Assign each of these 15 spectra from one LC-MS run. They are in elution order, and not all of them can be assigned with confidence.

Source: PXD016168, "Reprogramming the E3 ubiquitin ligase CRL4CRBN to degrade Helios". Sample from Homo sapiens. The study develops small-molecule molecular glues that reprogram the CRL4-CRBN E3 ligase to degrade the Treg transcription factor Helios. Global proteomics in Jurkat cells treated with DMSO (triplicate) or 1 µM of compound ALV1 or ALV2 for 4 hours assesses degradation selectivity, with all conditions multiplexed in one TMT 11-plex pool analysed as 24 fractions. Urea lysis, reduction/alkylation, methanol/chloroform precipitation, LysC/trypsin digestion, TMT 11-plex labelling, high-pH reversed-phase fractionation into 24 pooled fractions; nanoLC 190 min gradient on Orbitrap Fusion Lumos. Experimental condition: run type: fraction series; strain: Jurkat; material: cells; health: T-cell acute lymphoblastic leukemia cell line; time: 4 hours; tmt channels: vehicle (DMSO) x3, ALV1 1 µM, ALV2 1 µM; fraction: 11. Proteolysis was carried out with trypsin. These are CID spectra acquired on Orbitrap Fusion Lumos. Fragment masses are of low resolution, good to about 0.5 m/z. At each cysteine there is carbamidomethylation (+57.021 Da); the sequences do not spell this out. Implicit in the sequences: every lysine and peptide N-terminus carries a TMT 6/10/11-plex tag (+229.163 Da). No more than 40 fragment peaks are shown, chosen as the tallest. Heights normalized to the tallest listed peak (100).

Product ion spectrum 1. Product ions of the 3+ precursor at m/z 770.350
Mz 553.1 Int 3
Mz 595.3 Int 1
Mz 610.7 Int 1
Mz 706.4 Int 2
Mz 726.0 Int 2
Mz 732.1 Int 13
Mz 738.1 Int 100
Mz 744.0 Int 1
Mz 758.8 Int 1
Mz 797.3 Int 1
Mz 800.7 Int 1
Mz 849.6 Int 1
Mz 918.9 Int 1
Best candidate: SYDQS[Phospho]LSDSSSHSQDK
Confidence: unlikely
Not ruled out: SYDQSLS[Phospho]DSSSHSQDK, unlikely; SYDQSLSDSSS[Phospho]HSQDK, unlikely; SYDQSLSDSS[Phospho]SHSQDK, unlikely
The peaks do not settle the modification site.
Observed mass: 2308.028 Da
Matched peaks for the first candidate:
y8^2	553.1
parent-98^3	738.1

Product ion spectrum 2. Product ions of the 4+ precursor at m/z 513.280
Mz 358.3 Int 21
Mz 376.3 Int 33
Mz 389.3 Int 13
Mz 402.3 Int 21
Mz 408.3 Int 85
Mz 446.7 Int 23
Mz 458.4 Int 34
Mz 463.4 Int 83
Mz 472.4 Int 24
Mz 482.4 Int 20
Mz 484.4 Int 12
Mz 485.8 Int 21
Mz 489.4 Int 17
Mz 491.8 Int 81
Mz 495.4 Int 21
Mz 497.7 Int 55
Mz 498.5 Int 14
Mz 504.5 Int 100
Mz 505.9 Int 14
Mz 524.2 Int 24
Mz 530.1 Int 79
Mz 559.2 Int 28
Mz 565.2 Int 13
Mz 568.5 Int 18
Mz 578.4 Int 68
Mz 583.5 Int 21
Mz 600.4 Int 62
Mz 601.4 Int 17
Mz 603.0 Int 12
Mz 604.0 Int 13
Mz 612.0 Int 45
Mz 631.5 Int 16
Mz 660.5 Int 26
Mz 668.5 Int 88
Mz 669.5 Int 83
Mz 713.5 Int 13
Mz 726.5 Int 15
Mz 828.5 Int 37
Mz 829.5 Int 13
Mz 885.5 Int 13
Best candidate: LEQIDGHIAEHN[Deamidated]SK
Confidence: confident
Elemental formula: C83[13C]8H146N22[15N]2O29
From protein: Structural maintenance of chromosomes protein 4 (SMC4, Q9NTJ3)
Location: 1018-1031
Observed mass: 2049.091 Da
Order not fixed by the main ion series: L1-E2, H7-I8
Matched peaks:
y1-18 or y4^2	358.3
y1	376.3
y9^3	408.3
y6^2	458.4
y2	463.4
b2	472.4
b11^3	491.8
b12^3	530.1
b8^2	568.5
y3	578.4
y8^2	583.5
b3	600.4
b3 13C	601.4
y9-18^2	603.0
b9^2	604.0
y9^2	612.0
b10^2	668.5
b4	713.5
b5	828.5
b5 13C	829.5
b6	885.5

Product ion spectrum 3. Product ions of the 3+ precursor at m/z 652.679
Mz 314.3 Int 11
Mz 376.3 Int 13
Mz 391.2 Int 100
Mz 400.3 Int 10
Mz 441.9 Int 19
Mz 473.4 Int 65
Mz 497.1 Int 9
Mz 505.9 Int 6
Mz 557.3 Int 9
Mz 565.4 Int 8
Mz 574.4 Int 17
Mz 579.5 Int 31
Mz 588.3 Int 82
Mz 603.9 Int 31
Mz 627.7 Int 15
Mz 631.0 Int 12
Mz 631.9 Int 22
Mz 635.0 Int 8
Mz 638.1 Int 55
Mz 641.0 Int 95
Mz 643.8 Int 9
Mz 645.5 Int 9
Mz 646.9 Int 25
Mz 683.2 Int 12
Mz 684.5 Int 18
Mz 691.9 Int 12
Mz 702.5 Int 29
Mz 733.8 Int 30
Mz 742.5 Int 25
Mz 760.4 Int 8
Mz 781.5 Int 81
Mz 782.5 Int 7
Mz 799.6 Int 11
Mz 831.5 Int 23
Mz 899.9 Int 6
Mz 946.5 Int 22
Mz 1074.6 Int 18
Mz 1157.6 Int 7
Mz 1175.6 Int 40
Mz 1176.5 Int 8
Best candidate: unassigned
Observed mass: 1955.015 Da

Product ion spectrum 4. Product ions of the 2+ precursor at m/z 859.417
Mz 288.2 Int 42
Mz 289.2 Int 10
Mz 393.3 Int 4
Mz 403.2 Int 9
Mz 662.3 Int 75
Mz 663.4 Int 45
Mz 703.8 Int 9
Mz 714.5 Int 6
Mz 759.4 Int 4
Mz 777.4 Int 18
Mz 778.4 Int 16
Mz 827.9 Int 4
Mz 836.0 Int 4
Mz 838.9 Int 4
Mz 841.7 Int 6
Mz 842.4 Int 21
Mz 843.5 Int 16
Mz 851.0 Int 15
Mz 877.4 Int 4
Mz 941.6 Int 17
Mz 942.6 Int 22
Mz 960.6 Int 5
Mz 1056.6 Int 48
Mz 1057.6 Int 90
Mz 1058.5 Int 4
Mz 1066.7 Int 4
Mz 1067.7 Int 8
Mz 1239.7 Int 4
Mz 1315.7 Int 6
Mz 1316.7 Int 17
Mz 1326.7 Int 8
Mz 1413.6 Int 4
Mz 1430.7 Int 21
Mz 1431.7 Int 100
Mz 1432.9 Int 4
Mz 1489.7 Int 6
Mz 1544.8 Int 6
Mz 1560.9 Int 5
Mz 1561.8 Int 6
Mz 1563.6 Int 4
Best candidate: YSSFQVN[Deamidated]GSDDIR
Confidence: confident
Elemental formula: C71[13C]4H113N18[15N]O27
From protein: PAN2-PAN3 deadenylation complex catalytic subunit PAN2 (PAN2, Q504Q3)
Location: 108-120
Observed mass: 1716.819 Da
Order not fixed by the main ion series: S2-F4, G8-D10, I12-R13
Matched peaks:
y2	288.2
b1	393.3
y3	403.2
y6	662.3
b4	714.5
y7-18	759.4
y7	777.4
b5	842.4
b6	941.6
b7	1056.6
b10	1315.7
b11-17	1413.6
b11	1430.7

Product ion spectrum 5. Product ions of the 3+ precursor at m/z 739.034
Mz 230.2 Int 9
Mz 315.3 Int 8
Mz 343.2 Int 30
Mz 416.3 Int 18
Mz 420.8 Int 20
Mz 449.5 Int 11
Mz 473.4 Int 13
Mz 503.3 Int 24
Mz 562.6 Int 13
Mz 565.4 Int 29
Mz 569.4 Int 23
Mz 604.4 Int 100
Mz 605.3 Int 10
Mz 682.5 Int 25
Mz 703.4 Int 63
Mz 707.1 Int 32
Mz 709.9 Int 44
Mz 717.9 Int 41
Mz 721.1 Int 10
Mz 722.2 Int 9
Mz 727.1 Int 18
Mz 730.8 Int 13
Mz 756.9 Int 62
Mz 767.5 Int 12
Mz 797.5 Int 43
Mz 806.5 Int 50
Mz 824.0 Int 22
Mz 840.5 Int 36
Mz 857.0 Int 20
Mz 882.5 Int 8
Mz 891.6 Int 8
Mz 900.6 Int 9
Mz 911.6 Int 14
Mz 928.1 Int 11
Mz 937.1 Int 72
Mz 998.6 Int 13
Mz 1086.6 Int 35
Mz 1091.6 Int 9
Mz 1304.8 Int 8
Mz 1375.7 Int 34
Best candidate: IPEIN[Deamidated]SSDMSAHVTSPSGR
Confidence: confident
Elemental formula: C89[13C]4H152N25[15N]O34S
From protein: Filamin-B (FLNB, O75369)
Location: 2121-2139
Observed mass: 2214.080 Da
Order not fixed by the main ion series: P2-E3, S6-D8, P16-R19
Matched peaks:
a1	315.3
b1	343.2
y4	416.3
y8^2	420.8
y5	503.3
y11^2	565.4
b3	569.4
y6	604.4
y6 13C	605.3
b4	682.5
y7	703.4
y14^2	709.9
b12^2	756.9
y15^2	767.5
b5	797.5
b13^2	806.5
y16^2	824.0
y8	840.5
b14^2	857.0
b15-18^2	891.6
b15^2	900.6
y9	911.6
y18-18^2	928.1
y18^2	937.1
y10	998.6
b8	1086.6
b10	1304.8
b11	1375.7

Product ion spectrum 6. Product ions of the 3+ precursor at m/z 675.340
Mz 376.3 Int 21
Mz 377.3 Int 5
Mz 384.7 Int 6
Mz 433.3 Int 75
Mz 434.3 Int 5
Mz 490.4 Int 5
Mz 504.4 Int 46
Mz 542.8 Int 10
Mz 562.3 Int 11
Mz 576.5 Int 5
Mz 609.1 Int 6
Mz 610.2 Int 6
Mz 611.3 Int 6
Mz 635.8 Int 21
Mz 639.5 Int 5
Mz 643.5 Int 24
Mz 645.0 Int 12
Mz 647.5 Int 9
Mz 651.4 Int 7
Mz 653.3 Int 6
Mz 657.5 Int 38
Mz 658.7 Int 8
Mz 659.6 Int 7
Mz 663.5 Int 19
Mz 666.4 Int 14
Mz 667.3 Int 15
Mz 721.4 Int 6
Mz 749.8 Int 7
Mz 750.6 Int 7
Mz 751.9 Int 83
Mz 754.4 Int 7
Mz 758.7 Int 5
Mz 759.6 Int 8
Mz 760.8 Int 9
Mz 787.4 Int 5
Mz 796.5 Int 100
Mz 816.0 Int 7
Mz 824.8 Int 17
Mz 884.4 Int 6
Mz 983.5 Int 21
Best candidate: N[Deamidated]NDFYVTGESYAGK
Confidence: possible
Not ruled out: NN[Deamidated]DFYVTGESYAGK, possible
The peaks do not settle the modification site.
From protein: Probable serine carboxypeptidase CPVL (CPVL, Q9H3G5)
Location: 195-208
Observed mass: 2022.998 Da
Matched peaks for the first candidate:
y1	376.3
y1 13C	377.3
y2	433.3
y2 13C	434.3
y3	504.4
b7^2	542.8
b9^2	635.8
y10-18^2	643.5
b4	721.4
b11-18^2	751.9
y5	754.4
b11^2	760.8
b12-18^2	787.4
b12^2	796.5
b13-18^2	816.0
b13^2	824.8
b5	884.4
b6	983.5

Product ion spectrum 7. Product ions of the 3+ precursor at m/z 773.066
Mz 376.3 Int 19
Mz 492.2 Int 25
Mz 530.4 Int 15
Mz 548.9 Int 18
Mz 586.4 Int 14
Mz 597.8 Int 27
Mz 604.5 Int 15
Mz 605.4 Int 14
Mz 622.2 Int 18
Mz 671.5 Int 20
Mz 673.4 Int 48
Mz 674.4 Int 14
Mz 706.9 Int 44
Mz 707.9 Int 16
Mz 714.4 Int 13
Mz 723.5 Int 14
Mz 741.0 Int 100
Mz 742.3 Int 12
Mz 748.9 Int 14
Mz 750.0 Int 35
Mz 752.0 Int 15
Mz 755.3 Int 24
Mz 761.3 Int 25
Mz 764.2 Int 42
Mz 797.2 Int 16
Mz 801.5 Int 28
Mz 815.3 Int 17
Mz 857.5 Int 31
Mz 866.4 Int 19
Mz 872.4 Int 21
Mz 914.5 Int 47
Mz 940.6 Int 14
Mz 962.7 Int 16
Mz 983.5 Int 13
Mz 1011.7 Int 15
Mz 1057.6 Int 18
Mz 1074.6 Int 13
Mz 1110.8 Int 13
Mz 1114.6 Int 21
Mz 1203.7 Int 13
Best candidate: TEPEEVSIEDSAQSD[Dehydrated]LK
Confidence: likely
Not ruled out: TEPEEVSIEDSAQS[Dehydrated]DLK, unlikely
The peaks do not settle the modification site.
From protein: Gamma-interferon-inducible protein 16 (IFI16, Q16666)
Location: 562-578
Observed mass: 2316.176 Da
Matched peaks for the first candidate:
y1	376.3
b8-18^2	548.9
y3	586.4
b9^2	622.2
y4	673.4
y4 13C	674.4
b11-18^2	714.4
b11^2	723.5
b12-18^2	750.0
y12^2	752.0
y5	801.5
b5	815.3
b14-18^2	857.5
b14^2	866.4
b6	914.5
b7-18	983.5
y8-17	1057.6
y8	1074.6
b8	1114.6
y9	1203.7

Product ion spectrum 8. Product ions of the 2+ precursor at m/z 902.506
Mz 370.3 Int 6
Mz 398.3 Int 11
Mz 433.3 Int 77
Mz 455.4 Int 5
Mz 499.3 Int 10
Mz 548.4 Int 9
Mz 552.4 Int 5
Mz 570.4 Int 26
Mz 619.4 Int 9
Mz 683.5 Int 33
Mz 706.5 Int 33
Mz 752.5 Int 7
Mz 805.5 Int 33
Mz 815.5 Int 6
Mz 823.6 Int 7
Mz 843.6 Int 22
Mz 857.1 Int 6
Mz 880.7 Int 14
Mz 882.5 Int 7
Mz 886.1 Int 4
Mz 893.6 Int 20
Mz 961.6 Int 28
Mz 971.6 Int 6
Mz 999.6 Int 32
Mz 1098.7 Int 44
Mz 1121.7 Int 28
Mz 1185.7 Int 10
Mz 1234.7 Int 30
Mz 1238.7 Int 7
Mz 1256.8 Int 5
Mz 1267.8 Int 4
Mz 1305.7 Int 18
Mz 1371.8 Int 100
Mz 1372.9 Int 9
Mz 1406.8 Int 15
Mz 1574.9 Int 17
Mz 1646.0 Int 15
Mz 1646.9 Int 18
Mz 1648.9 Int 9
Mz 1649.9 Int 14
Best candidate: PATALCGVVSADGK
Confidence: confident
Elemental formula: C72[13C]8H136N18[15N]2O24S
From protein: Sister chromatid cohesion protein PDS5 homolog A (PDS5A, Q29RF7)
Location: 9-22
Observed mass: 1802.997 Da
Order not fixed by the main ion series: P1-A2, G7-V8, G13-K14
Matched peaks:
a2	370.3
b2	398.3
y2	433.3
b3	499.3
y3	548.4
b4-18	552.4
b4	570.4
y4	619.4
b5	683.5
y5	706.5
y6	805.5
a6	815.5
b6	843.6
b7-18	882.5
parent-18^2	893.6
y8	961.6
a8	971.6
b8	999.6
b9	1098.7
y9	1121.7
b10	1185.7
y10	1234.7
b11-18	1238.7
b11	1256.8
y11	1305.7
b12	1371.8
b12 13C	1372.9
y12	1406.8

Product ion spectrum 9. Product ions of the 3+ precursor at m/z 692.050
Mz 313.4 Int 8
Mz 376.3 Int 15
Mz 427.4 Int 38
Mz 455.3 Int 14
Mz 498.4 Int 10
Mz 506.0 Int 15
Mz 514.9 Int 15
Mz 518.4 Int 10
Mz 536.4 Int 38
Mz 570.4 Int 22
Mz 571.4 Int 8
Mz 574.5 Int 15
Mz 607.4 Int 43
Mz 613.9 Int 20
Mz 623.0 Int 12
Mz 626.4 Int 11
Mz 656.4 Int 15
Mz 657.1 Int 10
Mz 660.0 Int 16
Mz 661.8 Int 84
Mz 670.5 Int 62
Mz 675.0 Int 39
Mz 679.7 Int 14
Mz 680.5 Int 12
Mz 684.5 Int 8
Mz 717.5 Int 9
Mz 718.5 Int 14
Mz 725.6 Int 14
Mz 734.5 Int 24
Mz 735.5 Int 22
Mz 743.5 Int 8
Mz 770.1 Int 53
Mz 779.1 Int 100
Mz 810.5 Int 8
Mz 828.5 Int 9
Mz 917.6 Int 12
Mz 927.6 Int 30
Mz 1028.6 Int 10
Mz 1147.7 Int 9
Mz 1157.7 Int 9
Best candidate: VNQIGSVTES[Dehydrated]LQACK
Confidence: possible
Not ruled out: VNQIGSVTES[Dehydrated]IQACK, unlikely; VNQIGSVTE[Dehydrated]SIQACK, unlikely
Observed mass: 2073.128 Da
Matched peaks for the first candidate:
y1	376.3
b7-18^2	455.3
b8-18^2	506.0
b8^2 or y7-18^2	514.9
y2-18	518.4
y2	536.4
b9-18^2	570.4
y8^2	574.5
y3	607.4
b10^2	613.9
b11^2	670.5
b4	684.5
y4-18	717.5
y4-17	718.5
b12-18^2	725.6
b12^2	734.5
y4	735.5
y12-18^2	743.5
b13^2	770.1
b6-18	810.5
b6	828.5
y6	917.6
b7	927.6
b8	1028.6
y8	1147.7
b9	1157.7

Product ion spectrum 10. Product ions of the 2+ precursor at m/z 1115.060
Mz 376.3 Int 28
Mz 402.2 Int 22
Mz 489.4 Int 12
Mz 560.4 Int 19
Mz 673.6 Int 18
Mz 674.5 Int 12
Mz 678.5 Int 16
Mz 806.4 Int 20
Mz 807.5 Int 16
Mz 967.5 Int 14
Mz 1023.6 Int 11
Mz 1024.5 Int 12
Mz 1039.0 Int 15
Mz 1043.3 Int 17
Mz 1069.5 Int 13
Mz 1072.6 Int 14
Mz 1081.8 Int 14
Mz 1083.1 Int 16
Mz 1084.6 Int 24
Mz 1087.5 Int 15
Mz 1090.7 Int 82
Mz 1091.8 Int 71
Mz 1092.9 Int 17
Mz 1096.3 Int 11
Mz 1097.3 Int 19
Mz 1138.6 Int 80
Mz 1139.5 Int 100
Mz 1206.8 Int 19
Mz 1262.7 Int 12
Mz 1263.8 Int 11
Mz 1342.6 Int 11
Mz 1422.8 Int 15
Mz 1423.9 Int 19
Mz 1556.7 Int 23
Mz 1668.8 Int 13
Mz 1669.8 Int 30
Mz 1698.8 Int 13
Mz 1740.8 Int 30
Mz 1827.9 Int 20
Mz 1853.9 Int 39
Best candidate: GDEFQ[Deamidated]CGDGTCVLAIK
Confidence: likely
Not ruled out: GDEFQCGDGTCVLAIK at M+1, unlikely
Either deamidation, or the instrument picked a heavier isotope.
From protein: Low-density lipoprotein receptor-related protein 8 (LRP8, Q14114)
Location: 301-316
Observed mass: 2228.105 Da
Matched peaks for the first candidate:
y1	376.3
b2	402.2
y2	489.4
y3	560.4
y4	673.6
b4	678.5
b6	967.5
b7	1024.5
y8-18	1072.6
y8	1090.7
y8 13C	1091.8
b8	1139.5
y10	1262.7
y10 13C	1263.8
y11	1422.8
b12	1556.7
b13	1669.8
y13	1698.8
b14	1740.8
y14	1827.9
b15	1853.9

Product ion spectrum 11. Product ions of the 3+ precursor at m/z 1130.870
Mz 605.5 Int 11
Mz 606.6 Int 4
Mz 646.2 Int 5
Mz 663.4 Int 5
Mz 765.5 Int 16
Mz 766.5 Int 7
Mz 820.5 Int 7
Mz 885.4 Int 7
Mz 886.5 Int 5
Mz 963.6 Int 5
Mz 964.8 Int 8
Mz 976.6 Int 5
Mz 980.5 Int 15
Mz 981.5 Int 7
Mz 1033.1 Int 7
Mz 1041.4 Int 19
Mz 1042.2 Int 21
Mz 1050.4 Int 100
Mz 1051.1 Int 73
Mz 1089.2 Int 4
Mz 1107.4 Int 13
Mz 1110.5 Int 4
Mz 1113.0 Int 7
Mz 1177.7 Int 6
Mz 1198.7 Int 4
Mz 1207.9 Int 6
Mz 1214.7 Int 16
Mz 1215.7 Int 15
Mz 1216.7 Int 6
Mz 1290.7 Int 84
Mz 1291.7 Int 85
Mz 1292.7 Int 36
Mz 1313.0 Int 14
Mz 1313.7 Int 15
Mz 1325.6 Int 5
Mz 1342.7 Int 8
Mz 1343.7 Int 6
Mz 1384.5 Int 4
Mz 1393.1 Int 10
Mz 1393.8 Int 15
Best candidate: DFICPNSNIPDQESSLQSFCNSENK at M+2
Confidence: probable
Elemental formula: C137[13C]8H224N36[15N]2O51S2
From protein: Ankyrin repeat domain-containing protein 12 (ANKRD12, Q6UB98)
Location: 1433-1457
Observed mass: 3389.588 Da (M+2 peak)
Order not fixed by the main ion series: D1-I3, P5-N6, S7-N8, P10-L16, S18-F19, N21-K25
Matched peaks:
b3	605.5
b3 13C	606.6
b4	765.5
b4 13C	766.5
y5	820.5
b6	976.6
y6	980.5
y6 13C	981.5
y16-18^2 or y16-17^2	1041.4
y16^2	1050.4
y7-17	1110.5
b8	1177.7
y8	1214.7
y8 13C	1215.7
b9	1290.7
b9 13C	1291.7
y21^2	1313.0
y9-17	1325.6
y9	1342.7
y9 13C	1343.7

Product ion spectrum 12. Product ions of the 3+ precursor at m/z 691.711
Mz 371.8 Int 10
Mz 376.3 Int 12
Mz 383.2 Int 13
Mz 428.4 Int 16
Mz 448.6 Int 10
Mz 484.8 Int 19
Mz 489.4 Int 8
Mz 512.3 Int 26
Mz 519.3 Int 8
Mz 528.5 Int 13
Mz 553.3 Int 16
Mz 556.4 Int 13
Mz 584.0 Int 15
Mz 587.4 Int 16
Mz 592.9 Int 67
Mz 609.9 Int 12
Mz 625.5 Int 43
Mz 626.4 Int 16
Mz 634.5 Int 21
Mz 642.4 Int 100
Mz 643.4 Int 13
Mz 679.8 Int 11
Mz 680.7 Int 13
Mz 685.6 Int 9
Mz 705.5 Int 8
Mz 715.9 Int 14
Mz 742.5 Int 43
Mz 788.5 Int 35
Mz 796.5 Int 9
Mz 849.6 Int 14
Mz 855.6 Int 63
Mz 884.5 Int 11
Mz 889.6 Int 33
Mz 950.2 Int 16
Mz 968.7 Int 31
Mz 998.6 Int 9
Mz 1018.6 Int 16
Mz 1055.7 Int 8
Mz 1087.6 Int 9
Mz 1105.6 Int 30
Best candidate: QVVQ[Deamidated]GLLSETYLEAHR
Confidence: probable
Not ruled out: Q[Deamidated]VVQGLLSETYLEAHR, unlikely
The peaks do not settle the modification site.
Elemental formula: C89[13C]4H150N23[15N]O29
From protein: DNA replication licensing factor MCM7 (MCM7, P33993)
Location: 287-302
Observed mass: 2072.111 Da
Order not fixed by the main ion series: Q1-V3, A14-H15
Matched peaks for the first candidate:
y3	383.2
y4	512.3
a3 or b8^2	528.5
y9^2	553.3
b3	556.4
b9-18^2	584.0
b9^2	592.9
y10^2	609.9
y5	625.5
y5 13C	626.4
b10-18^2	634.5
b4	685.6
b11-18^2	715.9
b5	742.5
y6	788.5
y15-18^2	849.6
b6	855.6
y7	889.6
b15^2	950.2
b7	968.7
y8	1018.6
b8	1055.7
y9-18	1087.6
y9	1105.6

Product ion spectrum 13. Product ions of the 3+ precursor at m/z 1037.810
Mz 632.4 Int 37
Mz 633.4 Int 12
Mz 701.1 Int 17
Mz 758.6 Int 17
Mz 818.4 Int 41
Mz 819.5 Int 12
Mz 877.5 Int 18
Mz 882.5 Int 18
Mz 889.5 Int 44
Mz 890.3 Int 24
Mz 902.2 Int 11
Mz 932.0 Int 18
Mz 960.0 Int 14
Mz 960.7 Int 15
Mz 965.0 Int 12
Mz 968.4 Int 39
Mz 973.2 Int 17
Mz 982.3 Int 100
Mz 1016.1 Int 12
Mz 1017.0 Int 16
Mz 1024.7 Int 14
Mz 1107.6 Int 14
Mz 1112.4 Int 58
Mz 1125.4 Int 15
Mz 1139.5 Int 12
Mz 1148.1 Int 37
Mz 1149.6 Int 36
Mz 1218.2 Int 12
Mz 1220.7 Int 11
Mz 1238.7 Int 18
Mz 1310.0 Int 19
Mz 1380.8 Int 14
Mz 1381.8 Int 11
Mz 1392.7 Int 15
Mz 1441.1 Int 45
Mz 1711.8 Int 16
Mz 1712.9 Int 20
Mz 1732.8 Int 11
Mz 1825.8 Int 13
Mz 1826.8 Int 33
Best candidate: VSCGDEFTIAATDDNHIFAWGNGGN[Deamidated]GR
Confidence: likely
Not ruled out: VSCGDEFTIAATDDNHIFAWGN[Deamidated]GGNGR, unlikely
The peaks do not settle the modification site.
From protein: Serine/threonine-protein kinase Nek9 (NEK9, Q8TD19)
Location: 655-681
Observed mass: 3110.408 Da
Matched peaks for the first candidate:
y7	632.4
y13^2	701.1
y14^2	758.6
y8	818.4
y8 13C	819.5
b6	877.5
y9	889.5
y9 13C	890.3
y17^2	902.2
b16-18^2	973.2
b16^2	982.3
b7	1024.7
b8-18	1107.6
b18^2	1112.4
y11	1149.6
b9-18	1220.7
b9	1238.7
b11	1380.8
b11 13C	1381.8
b25^2	1441.1
b14	1711.8
b14 13C	1712.9
b15	1825.8

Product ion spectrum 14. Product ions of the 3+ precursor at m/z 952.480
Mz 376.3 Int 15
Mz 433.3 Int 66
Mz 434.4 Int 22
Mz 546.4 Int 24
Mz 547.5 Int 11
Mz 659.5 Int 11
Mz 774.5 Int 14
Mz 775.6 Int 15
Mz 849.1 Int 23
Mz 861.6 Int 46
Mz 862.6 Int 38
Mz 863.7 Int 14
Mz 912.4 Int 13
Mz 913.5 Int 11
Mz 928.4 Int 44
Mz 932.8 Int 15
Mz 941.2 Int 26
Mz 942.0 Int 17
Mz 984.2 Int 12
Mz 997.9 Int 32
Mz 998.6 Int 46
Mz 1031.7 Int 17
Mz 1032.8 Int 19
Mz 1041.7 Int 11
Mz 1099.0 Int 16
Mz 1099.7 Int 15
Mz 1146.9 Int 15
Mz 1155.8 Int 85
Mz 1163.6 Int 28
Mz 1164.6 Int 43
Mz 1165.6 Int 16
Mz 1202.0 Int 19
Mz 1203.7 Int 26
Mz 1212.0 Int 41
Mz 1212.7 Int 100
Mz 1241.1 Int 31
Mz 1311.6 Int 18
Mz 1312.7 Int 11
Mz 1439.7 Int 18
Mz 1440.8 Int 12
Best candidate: TCQEN[Deamidated]SDVFQQEQGISDLLGK
Confidence: likely
Not ruled out: TCQ[Deamidated]ENSDVFQQEQGISDLLGK, unlikely
The peaks do not settle the modification site.
From protein: MAX gene-associated protein (MGA, Q8IWI9)
Location: 2207-2227
Observed mass: 2854.418 Da
Matched peaks for the first candidate:
y1	376.3
y2	433.3
y2 13C	434.4
y3	546.4
y3 13C	547.5
y4	659.5
y5	774.5
b11-18^2	775.6
b12^2	849.1
y6	861.6
b15^2	997.9
y8	1031.7
b16-18^2	1032.8
b16^2	1041.7
b17^2	1099.0
b18-18^2	1146.9
b18^2	1155.8
b8	1164.6
b8 13C	1165.6
b19^2	1212.0
b9	1311.6
b9 13C	1312.7
b10	1439.7
b10 13C	1440.8

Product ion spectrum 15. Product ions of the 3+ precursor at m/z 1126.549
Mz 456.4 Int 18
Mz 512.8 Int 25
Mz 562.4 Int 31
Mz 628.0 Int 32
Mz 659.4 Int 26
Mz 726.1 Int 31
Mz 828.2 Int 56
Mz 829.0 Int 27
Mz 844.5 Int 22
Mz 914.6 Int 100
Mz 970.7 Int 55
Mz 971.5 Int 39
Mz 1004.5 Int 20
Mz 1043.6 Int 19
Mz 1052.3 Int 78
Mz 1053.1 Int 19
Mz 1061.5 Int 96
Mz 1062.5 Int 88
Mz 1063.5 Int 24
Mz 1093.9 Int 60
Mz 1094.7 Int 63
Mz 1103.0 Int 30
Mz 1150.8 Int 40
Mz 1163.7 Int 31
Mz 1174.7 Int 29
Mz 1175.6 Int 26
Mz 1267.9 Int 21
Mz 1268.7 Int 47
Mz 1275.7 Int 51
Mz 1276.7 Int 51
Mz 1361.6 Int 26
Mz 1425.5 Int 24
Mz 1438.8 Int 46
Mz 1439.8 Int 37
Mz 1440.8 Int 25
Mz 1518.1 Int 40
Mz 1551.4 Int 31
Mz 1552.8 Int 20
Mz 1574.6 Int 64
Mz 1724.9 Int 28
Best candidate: VASGN[Deamidated]DHLVMLTADGDLYTLGCGEQGQLGR
Confidence: probable
Elemental formula: C139[13C]4H230N39[15N]O50S2
From protein: Regulator of chromosome condensation (RCC1, P18754)
Location: 177-206
Observed mass: 3376.625 Da
Order not fixed by the main ion series: V1-N5, D6-L8, L11-D14, G15-L17, G23-R30
Matched peaks:
b7^2 or y4-17	456.4
b8^2	512.8
b9^2	562.4
b10^2	628.0
b5	659.4
b14^2	828.2
y8	844.5
b17^2	970.7
y9	1004.5
b18^2	1052.3
y10	1061.5
b19^2	1103.0
y11	1174.7
y11 13C	1175.6
b22^2	1267.9
y12	1275.7
y12 13C	1276.7
y13	1438.8
y13 13C	1439.8